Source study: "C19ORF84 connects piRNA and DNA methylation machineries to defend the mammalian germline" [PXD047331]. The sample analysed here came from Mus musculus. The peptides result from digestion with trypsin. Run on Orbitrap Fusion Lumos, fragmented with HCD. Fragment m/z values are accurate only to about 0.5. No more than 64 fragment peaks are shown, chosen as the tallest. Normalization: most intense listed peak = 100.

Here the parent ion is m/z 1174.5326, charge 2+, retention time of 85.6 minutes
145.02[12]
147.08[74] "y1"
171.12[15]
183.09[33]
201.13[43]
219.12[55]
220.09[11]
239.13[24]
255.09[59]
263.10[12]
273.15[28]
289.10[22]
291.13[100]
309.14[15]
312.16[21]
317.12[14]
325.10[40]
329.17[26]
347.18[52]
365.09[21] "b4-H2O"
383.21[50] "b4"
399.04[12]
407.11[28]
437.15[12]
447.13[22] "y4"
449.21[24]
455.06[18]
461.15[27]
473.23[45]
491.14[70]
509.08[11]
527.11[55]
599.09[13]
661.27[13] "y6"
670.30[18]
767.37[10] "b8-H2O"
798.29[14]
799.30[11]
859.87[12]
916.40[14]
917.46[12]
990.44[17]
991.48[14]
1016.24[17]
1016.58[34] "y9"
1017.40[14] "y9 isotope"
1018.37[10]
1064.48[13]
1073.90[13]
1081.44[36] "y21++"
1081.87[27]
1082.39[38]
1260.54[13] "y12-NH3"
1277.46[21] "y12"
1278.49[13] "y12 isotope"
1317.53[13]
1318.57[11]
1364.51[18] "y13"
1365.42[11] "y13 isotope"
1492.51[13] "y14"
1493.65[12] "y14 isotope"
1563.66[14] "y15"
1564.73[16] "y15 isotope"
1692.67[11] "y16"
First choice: SVPVDSAEAQSGGM[+15.9949]PEETLENGK (prob. 0.99)
Modifications: oxidation on M14
Calculated monoisotopic mass: 2347.0485 Da
Mass error: +0.9 ppm
Share of listed intensity explained: 27%
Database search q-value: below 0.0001
Order not shown by the fragments: S1-V2, P3-V4, D5-A7, G12-M14, P15-E17, T18-L19, E20-G22